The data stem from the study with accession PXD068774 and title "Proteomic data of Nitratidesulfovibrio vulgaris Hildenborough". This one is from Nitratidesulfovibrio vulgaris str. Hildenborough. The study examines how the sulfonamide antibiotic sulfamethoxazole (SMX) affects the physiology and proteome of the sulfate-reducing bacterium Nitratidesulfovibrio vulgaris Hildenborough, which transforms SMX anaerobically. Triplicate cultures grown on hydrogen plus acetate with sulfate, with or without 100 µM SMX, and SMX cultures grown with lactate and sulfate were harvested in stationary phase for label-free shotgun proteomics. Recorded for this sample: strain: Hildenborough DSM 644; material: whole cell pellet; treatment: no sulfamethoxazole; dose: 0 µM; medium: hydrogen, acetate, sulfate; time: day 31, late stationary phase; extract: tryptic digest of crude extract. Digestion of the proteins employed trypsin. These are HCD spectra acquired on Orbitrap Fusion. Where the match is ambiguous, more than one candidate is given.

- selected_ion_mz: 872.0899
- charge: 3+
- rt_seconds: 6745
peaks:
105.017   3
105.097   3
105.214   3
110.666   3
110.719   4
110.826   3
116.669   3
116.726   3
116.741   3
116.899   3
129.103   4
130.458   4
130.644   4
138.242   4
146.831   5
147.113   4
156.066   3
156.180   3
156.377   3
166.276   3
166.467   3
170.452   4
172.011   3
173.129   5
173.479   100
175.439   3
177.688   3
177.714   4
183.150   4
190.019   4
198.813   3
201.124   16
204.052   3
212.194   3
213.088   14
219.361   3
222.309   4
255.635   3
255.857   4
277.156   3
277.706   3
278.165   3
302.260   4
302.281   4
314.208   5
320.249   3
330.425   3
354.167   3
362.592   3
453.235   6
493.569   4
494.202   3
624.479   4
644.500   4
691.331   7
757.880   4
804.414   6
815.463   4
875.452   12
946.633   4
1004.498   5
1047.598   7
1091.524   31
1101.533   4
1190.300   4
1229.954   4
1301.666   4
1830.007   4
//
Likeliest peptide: TVLYFFSDGAPDPISEALNATEEK
Certainty: probable
Next best: none
Elemental formula: C118H176N26O41
Calculated monoisotopic mass: 2613.2486 Da
Precursor mass error: -0.3 ppm
Share of listed intensity explained: 25%
Cleavages seen: 10 of 23
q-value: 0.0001
Protein: Hemolysin-type calcium-binding repeat protein (DVU_1012, Q72DB7)
Neutral mass: 2613.248 Da
Residues the ladder does not order: T1-V2, Y4-A10, P11-D12, P13-I14, N19-E23
Interpreted peaks:
y_1-H2O 129.10
y_1 147.11
a_2 173.13
b_2 201.12
b_3 314.21
y_6 691.33
y_7 804.41
y_8 875.45
y_9 1004.50
y_10 1091.52
b_10 1101.53
y_12 1301.67